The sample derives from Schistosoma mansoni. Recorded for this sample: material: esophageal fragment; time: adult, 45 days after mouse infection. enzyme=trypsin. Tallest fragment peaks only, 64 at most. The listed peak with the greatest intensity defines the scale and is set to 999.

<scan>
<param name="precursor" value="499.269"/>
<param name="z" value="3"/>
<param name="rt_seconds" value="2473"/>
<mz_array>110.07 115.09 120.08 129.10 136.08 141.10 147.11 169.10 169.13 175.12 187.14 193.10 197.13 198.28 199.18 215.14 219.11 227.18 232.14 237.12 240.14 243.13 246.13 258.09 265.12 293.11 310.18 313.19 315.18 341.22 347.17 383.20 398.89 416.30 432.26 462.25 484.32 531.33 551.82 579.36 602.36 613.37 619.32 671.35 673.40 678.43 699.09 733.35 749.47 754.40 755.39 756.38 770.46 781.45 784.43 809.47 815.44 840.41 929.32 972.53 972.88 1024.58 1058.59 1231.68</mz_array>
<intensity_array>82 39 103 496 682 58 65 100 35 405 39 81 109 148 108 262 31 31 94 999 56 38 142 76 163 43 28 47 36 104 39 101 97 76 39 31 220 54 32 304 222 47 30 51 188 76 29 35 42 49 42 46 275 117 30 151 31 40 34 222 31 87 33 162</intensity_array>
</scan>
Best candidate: TYEIYGREPVLR
Confidence: 0.90
Monoisotopic mass: 1494.7831 Da
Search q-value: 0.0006
Source protein: DNA damage-binding protein 1 (A0A3Q0KTB3)
Stretches of unproven order: T1-Y2, I4-R7, P9-L11
Peak assignments: immonium Y (136.08), y1 (175.12), a2 (237.12), b2 (265.12), y4 (484.32), y9++ (551.82), y5 (613.37), y7-NH3 (809.47), y8-NH3 (972.53), y10 (1231.68)
Likely also present: LLPAAVVASR, charge 2, m/z 498.81; its peaks: b2 (227.18), y4 (432.26), y5 (531.33), y6 (602.36), y7 (673.40), y8 (770.46)